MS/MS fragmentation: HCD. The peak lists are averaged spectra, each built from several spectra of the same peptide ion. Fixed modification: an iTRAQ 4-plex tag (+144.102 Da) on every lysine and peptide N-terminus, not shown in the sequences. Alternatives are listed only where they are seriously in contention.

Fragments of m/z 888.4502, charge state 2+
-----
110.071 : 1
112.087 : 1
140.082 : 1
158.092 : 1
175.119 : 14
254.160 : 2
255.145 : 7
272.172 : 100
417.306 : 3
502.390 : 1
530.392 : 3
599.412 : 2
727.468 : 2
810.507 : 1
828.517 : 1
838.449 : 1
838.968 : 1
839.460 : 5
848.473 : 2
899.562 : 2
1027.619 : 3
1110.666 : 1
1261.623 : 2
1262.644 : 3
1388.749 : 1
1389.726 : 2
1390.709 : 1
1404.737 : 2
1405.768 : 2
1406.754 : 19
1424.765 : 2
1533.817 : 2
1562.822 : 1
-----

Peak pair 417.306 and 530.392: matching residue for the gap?
The step is 113.086; leucine or isoleucine (L/I) has residue mass 113.084 and matches it.

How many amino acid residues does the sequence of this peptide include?
Residue count: 12.

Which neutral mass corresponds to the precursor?
It is 1774.886 Da, since (m/z − 1.00728) × 2 gives that value.

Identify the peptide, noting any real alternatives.
KIS(ph)QTAQTYDPR
Confidence: 0.85
Other contenders: KISQT(ph)AQTYDPR, 0.10
Positional isomers that this scan does not fully resolve.

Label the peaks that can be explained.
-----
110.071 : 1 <unassigned>
112.087 : 1 <imm. R-NH3>
140.082 : 1 <unassigned>
158.092 : 1 <y1-NH3>
175.119 : 14 <y1>
254.160 : 2 <y2-H2O>
255.145 : 7 <y2-NH3>
272.172 : 100 <y2>
417.306 : 3 <b1>
502.390 : 1 <unassigned>
530.392 : 3 <b2>
599.412 : 2 <b3-H3PO4>
727.468 : 2 <b4-H3PO4>
810.507 : 1 <unassigned>
828.517 : 1 <b5-H3PO4>
838.449 : 1 <unassigned>
838.968 : 1 <unassigned>
839.460 : 5 <p-H3PO4++>
848.473 : 2 <unassigned>
899.562 : 2 <b6-H3PO4>
1027.619 : 3 <b7-H3PO4>
1110.666 : 1 <unassigned>
1261.623 : 2 <y11-H3PO4>
1262.644 : 3 <unassigned>
1388.749 : 1 <unassigned>
1389.726 : 2 <unassigned>
1390.709 : 1 <unassigned>
1404.737 : 2 <unassigned>
1405.768 : 2 <unassigned>
1406.754 : 19 <b10-H3PO4>
1424.765 : 2 <unassigned>
1533.817 : 2 <unassigned>
1562.822 : 1 <unassigned>
-----

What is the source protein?
Ryanodine receptor 1 (Ryr1, E9PZQ0), residues 2842 to 2853.